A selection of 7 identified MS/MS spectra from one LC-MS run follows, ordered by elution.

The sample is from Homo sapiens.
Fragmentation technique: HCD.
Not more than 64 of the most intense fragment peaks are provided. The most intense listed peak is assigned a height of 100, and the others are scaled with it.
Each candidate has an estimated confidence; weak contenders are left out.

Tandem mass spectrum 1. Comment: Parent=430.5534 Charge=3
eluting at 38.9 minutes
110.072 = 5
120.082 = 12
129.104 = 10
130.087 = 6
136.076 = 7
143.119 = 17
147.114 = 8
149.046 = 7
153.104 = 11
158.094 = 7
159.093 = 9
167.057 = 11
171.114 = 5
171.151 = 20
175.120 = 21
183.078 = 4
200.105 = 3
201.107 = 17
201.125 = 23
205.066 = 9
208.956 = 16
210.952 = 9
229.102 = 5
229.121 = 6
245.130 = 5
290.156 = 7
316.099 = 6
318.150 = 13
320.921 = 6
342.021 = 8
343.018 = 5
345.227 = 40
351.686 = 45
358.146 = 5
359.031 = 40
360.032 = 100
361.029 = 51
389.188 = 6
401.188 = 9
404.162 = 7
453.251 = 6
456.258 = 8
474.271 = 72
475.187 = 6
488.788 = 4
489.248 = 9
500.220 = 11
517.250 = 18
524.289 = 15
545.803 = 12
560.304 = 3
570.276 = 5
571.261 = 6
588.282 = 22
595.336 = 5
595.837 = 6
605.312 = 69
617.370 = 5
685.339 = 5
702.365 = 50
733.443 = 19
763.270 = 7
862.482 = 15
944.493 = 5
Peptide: AQM(ox)GLAPMEGIR
Confidence: almost certain
Also possible: n/a
Precursor error: +9.0 ppm
Cleavages seen: 8 of 11
Source protein: Agouti-related protein (AGRP, O00253)
Order not fixed by the main ion series: A1-Q2, M3-G4, G10-I11
Fragment matches:
110.072 = 5 = unassigned
120.082 = 12 = unassigned
129.104 = 10 = unassigned
130.087 = 6 = unassigned
136.076 = 7 = unassigned
143.119 = 17 = internal GL-CO
147.114 = 8 = unassigned
149.046 = 7 = unassigned
153.104 = 11 = unassigned
158.094 = 7 = y_1-NH3
159.093 = 9 = unassigned
167.057 = 11 = unassigned
171.114 = 5 = internal GL
171.151 = 20 = unassigned
175.120 = 21 = y_1
183.078 = 4 = b_2-NH3
200.105 = 3 = b_2
201.107 = 17 = internal PM-CO
201.125 = 23 = unassigned
205.066 = 9 = internal M(ox)G
208.956 = 16 = unassigned
210.952 = 9 = unassigned
229.102 = 5 = internal PM
229.121 = 6 = unassigned
245.130 = 5 = unassigned
290.156 = 7 = unassigned
316.099 = 6 = unassigned
318.150 = 13 = internal M(ox)GL
320.921 = 6 = unassigned
342.021 = 8 = unassigned
343.018 = 5 = unassigned
345.227 = 40 = y_3
351.686 = 45 = y_6++
358.146 = 5 = internal PME
359.031 = 40 = unassigned
360.032 = 100 = unassigned
361.029 = 51 = unassigned
389.188 = 6 = internal M(ox)GLA
401.188 = 9 = unassigned
404.162 = 7 = b_4
453.251 = 6 = b_5-CH4SO
456.258 = 8 = y_4-H2O
474.271 = 72 = y_4
475.187 = 6 = unassigned
488.788 = 4 = unassigned
489.248 = 9 = unassigned
500.220 = 11 = b_5-NH3
517.250 = 18 = b_5
524.289 = 15 = b_6-CH4SO
545.803 = 12 = unassigned
560.304 = 3 = unassigned
570.276 = 5 = b_6-H2O
571.261 = 6 = b_6-NH3
588.282 = 22 = b_6
595.336 = 5 = unassigned
595.837 = 6 = unassigned
605.312 = 69 = y_5
617.370 = 5 = unassigned
685.339 = 5 = b_7
702.365 = 50 = y_6
733.443 = 19 = unassigned
763.270 = 7 = unassigned
862.482 = 15 = unassigned
944.493 = 5 = unassigned

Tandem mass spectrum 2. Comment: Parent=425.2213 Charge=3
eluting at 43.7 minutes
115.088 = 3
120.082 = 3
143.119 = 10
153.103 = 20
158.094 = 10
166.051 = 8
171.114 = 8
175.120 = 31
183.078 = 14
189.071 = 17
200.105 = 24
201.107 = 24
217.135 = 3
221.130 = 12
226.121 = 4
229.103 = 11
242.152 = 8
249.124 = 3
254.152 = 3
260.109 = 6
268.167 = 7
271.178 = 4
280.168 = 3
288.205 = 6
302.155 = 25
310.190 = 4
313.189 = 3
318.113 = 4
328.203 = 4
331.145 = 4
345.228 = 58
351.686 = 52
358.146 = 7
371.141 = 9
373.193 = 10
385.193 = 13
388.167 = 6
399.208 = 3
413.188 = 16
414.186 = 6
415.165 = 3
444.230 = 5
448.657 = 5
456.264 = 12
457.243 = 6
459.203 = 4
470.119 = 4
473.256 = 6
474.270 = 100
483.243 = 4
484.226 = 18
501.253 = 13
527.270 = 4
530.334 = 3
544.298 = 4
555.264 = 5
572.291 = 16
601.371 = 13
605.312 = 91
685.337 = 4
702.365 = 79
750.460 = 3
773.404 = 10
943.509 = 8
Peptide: AQMGLAPMEGIR
Confidence: almost certain
Also possible: n/a
Precursor error: +8.0 ppm
Cleavages seen: 10 of 11
Source protein: Agouti-related protein (AGRP, O00253)
Order not fixed by the main ion series: A1-Q2
Fragment matches:
115.088 = 3 = unassigned
120.082 = 3 = unassigned
143.119 = 10 = internal GL-CO
153.103 = 20 = unassigned
158.094 = 10 = y_1-NH3
166.051 = 8 = unassigned
171.114 = 8 = internal GL
175.120 = 31 = y_1
183.078 = 14 = b_2-NH3
189.071 = 17 = internal MG
200.105 = 24 = b_2
201.107 = 24 = internal PM-CO
217.135 = 3 = unassigned
221.130 = 12 = unassigned
226.121 = 4 = unassigned
229.103 = 11 = internal PM
242.152 = 8 = internal GLA
249.124 = 3 = unassigned
254.152 = 3 = unassigned
260.109 = 6 = internal QM
268.167 = 7 = unassigned
271.178 = 4 = y_2-NH3
280.168 = 3 = unassigned
288.205 = 6 = y_2
302.155 = 25 = internal MGL
310.190 = 4 = unassigned
313.189 = 3 = unassigned
318.113 = 4 = internal MEG
328.203 = 4 = y_3-NH3
331.145 = 4 = b_3
345.228 = 58 = y_3
351.686 = 52 = y_6++
358.146 = 7 = internal PME
371.141 = 9 = b_4-NH3
373.193 = 10 = internal MGLA
385.193 = 13 = unassigned
388.167 = 6 = b_4
399.208 = 3 = unassigned
413.188 = 16 = unassigned
414.186 = 6 = unassigned
415.165 = 3 = internal PMEG
444.230 = 5 = unassigned
448.657 = 5 = unassigned
456.264 = 12 = y_4-H2O
457.243 = 6 = y_4-NH3
459.203 = 4 = unassigned
470.119 = 4 = unassigned
473.256 = 6 = a_5
474.270 = 100 = y_4
483.243 = 4 = b_5-H2O
484.226 = 18 = b_5-NH3
501.253 = 13 = b_5
527.270 = 4 = unassigned
530.334 = 3 = unassigned
544.298 = 4 = a_6
555.264 = 5 = b_6-NH3
572.291 = 16 = b_6
601.371 = 13 = unassigned
605.312 = 91 = y_5
685.337 = 4 = y_6-NH3
702.365 = 79 = y_6
750.460 = 3 = unassigned
773.404 = 10 = y_7
943.509 = 8 = y_9

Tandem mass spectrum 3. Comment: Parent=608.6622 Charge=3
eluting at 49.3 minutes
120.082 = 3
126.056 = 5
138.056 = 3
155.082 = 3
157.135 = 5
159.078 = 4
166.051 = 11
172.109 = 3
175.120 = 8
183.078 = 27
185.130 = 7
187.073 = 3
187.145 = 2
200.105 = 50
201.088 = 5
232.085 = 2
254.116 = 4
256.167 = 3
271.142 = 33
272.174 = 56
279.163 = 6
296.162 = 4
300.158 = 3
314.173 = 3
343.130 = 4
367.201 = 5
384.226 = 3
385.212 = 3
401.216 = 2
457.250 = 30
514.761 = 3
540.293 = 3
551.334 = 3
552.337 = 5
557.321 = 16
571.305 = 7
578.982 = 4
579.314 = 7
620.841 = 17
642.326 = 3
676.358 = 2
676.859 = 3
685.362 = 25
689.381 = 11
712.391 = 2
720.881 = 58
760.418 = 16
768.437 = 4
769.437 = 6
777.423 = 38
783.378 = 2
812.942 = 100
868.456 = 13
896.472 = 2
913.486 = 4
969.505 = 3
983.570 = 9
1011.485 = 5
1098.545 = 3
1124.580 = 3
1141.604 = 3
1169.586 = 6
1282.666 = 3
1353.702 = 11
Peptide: AQALAEVLDLQDREPR
Confidence: almost certain
Also possible: n/a
Precursor error: +6.0 ppm
Cleavages seen: 12 of 15
Source protein: Agouti-related protein (AGRP, O00253)
Order not fixed by the main ion series: A1-Q2, L10-D12
Fragment matches:
120.082 = 3 = unassigned
126.056 = 5 = unassigned
138.056 = 3 = unassigned
155.082 = 3 = unassigned
157.135 = 5 = internal AL-CO
159.078 = 4 = unassigned
166.051 = 11 = unassigned
172.109 = 3 = a_2
175.120 = 8 = y_1
183.078 = 27 = b_2-NH3
185.130 = 7 = internal AL
187.073 = 3 = unassigned
187.145 = 2 = unassigned
200.105 = 50 = b_2
201.088 = 5 = internal AE
232.085 = 2 = unassigned
254.116 = 4 = b_3-NH3
256.167 = 3 = internal ALA
271.142 = 33 = b_3
272.174 = 56 = y_2
279.163 = 6 = y_4++
296.162 = 4 = internal LAE-H2O
300.158 = 3 = internal AEV
314.173 = 3 = internal LAE
343.130 = 4 = unassigned
367.201 = 5 = b_4-NH3
384.226 = 3 = b_4
385.212 = 3 = internal ALAE
401.216 = 2 = y_3
457.250 = 30 = y_7++
514.761 = 3 = y_8++
540.293 = 3 = y_4-NH3
551.334 = 3 = unassigned
552.337 = 5 = unassigned
557.321 = 16 = y_4
571.305 = 7 = y_9++
578.982 = 4 = unassigned
579.314 = 7 = unassigned
620.841 = 17 = y_10++
642.326 = 3 = unassigned
676.358 = 2 = y_11-H2O++
676.859 = 3 = unassigned
685.362 = 25 = y_11++
689.381 = 11 = unassigned
712.391 = 2 = b_13++
720.881 = 58 = y_12++
760.418 = 16 = unassigned
768.437 = 4 = unassigned
769.437 = 6 = unassigned
777.423 = 38 = y_13++
783.378 = 2 = y_6-NH3
812.942 = 100 = y_14++
868.456 = 13 = y_15-NH3++
896.472 = 2 = y_7-NH3
913.486 = 4 = y_7
969.505 = 3 = unassigned
983.570 = 9 = unassigned
1011.485 = 5 = y_8-NH3
1098.545 = 3 = unassigned
1124.580 = 3 = y_9-NH3
1141.604 = 3 = y_9
1169.586 = 6 = unassigned
1282.666 = 3 = unassigned
1353.702 = 11 = unassigned

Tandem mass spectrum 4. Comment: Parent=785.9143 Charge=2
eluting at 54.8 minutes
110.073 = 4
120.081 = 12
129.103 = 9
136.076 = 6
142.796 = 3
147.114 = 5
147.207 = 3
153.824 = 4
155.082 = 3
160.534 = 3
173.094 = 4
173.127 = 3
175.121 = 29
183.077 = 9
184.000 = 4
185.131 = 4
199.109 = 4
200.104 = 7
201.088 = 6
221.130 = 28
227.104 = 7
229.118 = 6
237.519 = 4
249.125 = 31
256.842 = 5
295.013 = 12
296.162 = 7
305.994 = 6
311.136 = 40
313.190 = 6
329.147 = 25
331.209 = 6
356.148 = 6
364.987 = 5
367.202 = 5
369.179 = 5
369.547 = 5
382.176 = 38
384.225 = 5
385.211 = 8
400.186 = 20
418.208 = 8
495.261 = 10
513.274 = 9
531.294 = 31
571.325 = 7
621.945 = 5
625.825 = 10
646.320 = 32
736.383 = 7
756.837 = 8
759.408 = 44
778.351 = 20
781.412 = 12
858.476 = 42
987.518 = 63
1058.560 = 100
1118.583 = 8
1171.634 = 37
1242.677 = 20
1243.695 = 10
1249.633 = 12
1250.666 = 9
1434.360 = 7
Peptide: EAQALAEVLDLQDR
Confidence: almost certain
Also possible: n/a
Precursor error: +9.0 ppm
Cleavages seen: 11 of 13
Source protein: Agouti-related protein (AGRP, O00253)
Order not fixed by the main ion series: E1-A2, Q12-D13
Fragment matches:
110.073 = 4 = unassigned
120.081 = 12 = unassigned
129.103 = 9 = unassigned
136.076 = 6 = unassigned
142.796 = 3 = unassigned
147.114 = 5 = unassigned
147.207 = 3 = unassigned
153.824 = 4 = unassigned
155.082 = 3 = unassigned
160.534 = 3 = unassigned
173.094 = 4 = a_2
173.127 = 3 = unassigned
175.121 = 29 = y_1
183.077 = 9 = b_2-H2O
184.000 = 4 = unassigned
185.131 = 4 = internal AL
199.109 = 4 = unassigned
200.104 = 7 = internal AQ
201.088 = 6 = b_2
221.130 = 28 = unassigned
227.104 = 7 = unassigned
229.118 = 6 = unassigned
237.519 = 4 = unassigned
249.125 = 31 = unassigned
256.842 = 5 = unassigned
295.013 = 12 = unassigned
296.162 = 7 = unassigned
305.994 = 6 = unassigned
311.136 = 40 = b_3-H2O
313.190 = 6 = internal QAL
329.147 = 25 = b_3
331.209 = 6 = unassigned
356.148 = 6 = unassigned
364.987 = 5 = unassigned
367.202 = 5 = unassigned
369.179 = 5 = unassigned
369.547 = 5 = unassigned
382.176 = 38 = b_4-H2O
384.225 = 5 = internal AQAL
385.211 = 8 = internal ALAE
400.186 = 20 = b_4
418.208 = 8 = y_3
495.261 = 10 = b_5-H2O
513.274 = 9 = b_5
531.294 = 31 = y_4
571.325 = 7 = unassigned
621.945 = 5 = unassigned
625.825 = 10 = unassigned
646.320 = 32 = y_5
736.383 = 7 = unassigned
756.837 = 8 = unassigned
759.408 = 44 = y_6
778.351 = 20 = unassigned
781.412 = 12 = unassigned
858.476 = 42 = y_7
987.518 = 63 = y_8
1058.560 = 100 = y_9
1118.583 = 8 = unassigned
1171.634 = 37 = y_10
1242.677 = 20 = y_11
1243.695 = 10 = unassigned
1249.633 = 12 = unassigned
1250.666 = 9 = unassigned
1434.360 = 7 = unassigned

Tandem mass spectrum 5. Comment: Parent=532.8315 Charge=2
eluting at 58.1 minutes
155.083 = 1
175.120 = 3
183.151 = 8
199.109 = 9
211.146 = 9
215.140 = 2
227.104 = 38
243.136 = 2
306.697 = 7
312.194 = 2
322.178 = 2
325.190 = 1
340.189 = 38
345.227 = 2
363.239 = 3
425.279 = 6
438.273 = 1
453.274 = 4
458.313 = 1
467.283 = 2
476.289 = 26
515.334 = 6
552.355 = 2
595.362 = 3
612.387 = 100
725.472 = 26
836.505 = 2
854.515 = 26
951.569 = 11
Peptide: LPELPGLGLR
Confidence: almost certain
Also possible: n/a
Precursor error: +8.9 ppm
Cleavages seen: 8 of 9
Source protein: Agouti-related protein (AGRP, O00253)
Order not fixed by the main ion series: G8-L9
Fragment matches:
155.083 = 1 = internal PG
175.120 = 3 = y_1
183.151 = 8 = a_2
199.109 = 9 = internal PE-CO
211.146 = 9 = b_2
215.140 = 2 = internal EL-CO
227.104 = 38 = internal PE
243.136 = 2 = internal EL
306.697 = 7 = y_6++
312.194 = 2 = a_3
322.178 = 2 = b_3-H2O
325.190 = 1 = internal PGLG
340.189 = 38 = b_3
345.227 = 2 = y_3
363.239 = 3 = y_7++
425.279 = 6 = a_4
438.273 = 1 = internal PGLGL
453.274 = 4 = b_4
458.313 = 1 = y_4
467.283 = 2 = y_9-H2O++
476.289 = 26 = y_9++
515.334 = 6 = y_5
552.355 = 2 = unassigned
595.362 = 3 = y_6-NH3
612.387 = 100 = y_6
725.472 = 26 = y_7
836.505 = 2 = y_8-H2O
854.515 = 26 = y_8
951.569 = 11 = y_9

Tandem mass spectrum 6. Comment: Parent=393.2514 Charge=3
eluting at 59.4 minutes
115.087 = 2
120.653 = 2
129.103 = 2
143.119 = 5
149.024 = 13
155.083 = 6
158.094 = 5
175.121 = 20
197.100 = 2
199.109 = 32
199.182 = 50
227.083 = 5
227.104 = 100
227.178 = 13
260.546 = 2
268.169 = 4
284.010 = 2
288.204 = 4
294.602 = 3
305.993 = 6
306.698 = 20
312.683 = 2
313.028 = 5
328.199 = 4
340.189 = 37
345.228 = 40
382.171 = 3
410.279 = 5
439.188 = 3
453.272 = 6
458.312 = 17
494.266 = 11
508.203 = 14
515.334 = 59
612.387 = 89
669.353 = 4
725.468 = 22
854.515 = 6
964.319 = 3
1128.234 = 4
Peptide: LLPELPGLGLR
Confidence: almost certain
Also possible: n/a
Precursor error: +7.9 ppm
Cleavages seen: 9 of 10
Source protein: Agouti-related protein (AGRP, O00253)
Order not fixed by the main ion series: none
Fragment matches:
115.087 = 2 = unassigned
120.653 = 2 = unassigned
129.103 = 2 = unassigned
143.119 = 5 = unassigned
149.024 = 13 = unassigned
155.083 = 6 = internal PG
158.094 = 5 = y_1-NH3
175.121 = 20 = y_1
197.100 = 2 = unassigned
199.109 = 32 = internal PE-CO
199.182 = 50 = a_2
227.083 = 5 = unassigned
227.104 = 100 = internal PE
227.178 = 13 = b_2
260.546 = 2 = unassigned
268.169 = 4 = internal LPG
284.010 = 2 = unassigned
288.204 = 4 = y_2
294.602 = 3 = unassigned
305.993 = 6 = unassigned
306.698 = 20 = y_6++
312.683 = 2 = unassigned
313.028 = 5 = unassigned
328.199 = 4 = y_3-NH3
340.189 = 37 = internal LPE
345.228 = 40 = y_3
382.171 = 3 = unassigned
410.279 = 5 = unassigned
439.188 = 3 = unassigned
453.272 = 6 = b_4
458.312 = 17 = y_4
494.266 = 11 = internal PELPG
508.203 = 14 = unassigned
515.334 = 59 = y_5
612.387 = 89 = y_6
669.353 = 4 = unassigned
725.468 = 22 = y_7
854.515 = 6 = y_8
964.319 = 3 = unassigned
1128.234 = 4 = unassigned

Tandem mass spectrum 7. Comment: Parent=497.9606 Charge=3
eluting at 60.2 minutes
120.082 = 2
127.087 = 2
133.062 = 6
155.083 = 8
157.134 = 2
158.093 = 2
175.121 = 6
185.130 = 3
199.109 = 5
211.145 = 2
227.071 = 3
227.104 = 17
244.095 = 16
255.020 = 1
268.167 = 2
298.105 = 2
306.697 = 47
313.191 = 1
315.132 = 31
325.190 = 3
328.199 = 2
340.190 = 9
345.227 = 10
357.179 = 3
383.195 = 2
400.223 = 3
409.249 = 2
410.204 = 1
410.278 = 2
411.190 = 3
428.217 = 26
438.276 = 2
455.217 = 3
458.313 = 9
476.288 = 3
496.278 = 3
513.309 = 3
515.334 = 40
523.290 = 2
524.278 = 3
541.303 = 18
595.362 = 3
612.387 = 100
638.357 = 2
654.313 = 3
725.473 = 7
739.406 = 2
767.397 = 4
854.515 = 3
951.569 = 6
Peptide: DQALLPELPGLGLR
Confidence: almost certain
Also possible: n/a
Precursor error: +9.6 ppm
Cleavages seen: 11 of 13
Source protein: Agouti-related protein (AGRP, O00253)
Order not fixed by the main ion series: D1-Q2, G12-L13
Fragment matches:
120.082 = 2 = unassigned
127.087 = 2 = internal PG-CO
133.062 = 6 = unassigned
155.083 = 8 = internal PG
157.134 = 2 = internal AL-CO
158.093 = 2 = y_1-NH3
175.121 = 6 = y_1
185.130 = 3 = internal AL
199.109 = 5 = internal PE-CO
211.145 = 2 = internal LP
227.071 = 3 = b_2-NH3
227.104 = 17 = internal PE
244.095 = 16 = b_2
255.020 = 1 = unassigned
268.167 = 2 = internal LPG
298.105 = 2 = b_3-NH3
306.697 = 47 = y_6++
313.191 = 1 = internal QAL
315.132 = 31 = b_3
325.190 = 3 = internal PGLG
328.199 = 2 = y_3-NH3
340.190 = 9 = internal LPE
345.227 = 10 = y_3
357.179 = 3 = unassigned
383.195 = 2 = unassigned
400.223 = 3 = a_4
409.249 = 2 = unassigned
410.204 = 1 = b_4-H2O
410.278 = 2 = unassigned
411.190 = 3 = b_4-NH3
428.217 = 26 = b_4
438.276 = 2 = internal PGLGL
455.217 = 3 = unassigned
458.313 = 9 = y_4
476.288 = 3 = y_9++
496.278 = 3 = unassigned
513.309 = 3 = a_5
515.334 = 40 = y_5
523.290 = 2 = b_5-H2O
524.278 = 3 = b_5-NH3
541.303 = 18 = b_5
595.362 = 3 = y_6-NH3
612.387 = 100 = y_6
638.357 = 2 = b_6
654.313 = 3 = unassigned
725.473 = 7 = y_7
739.406 = 2 = a_7
767.397 = 4 = b_7
854.515 = 3 = y_8
951.569 = 6 = y_9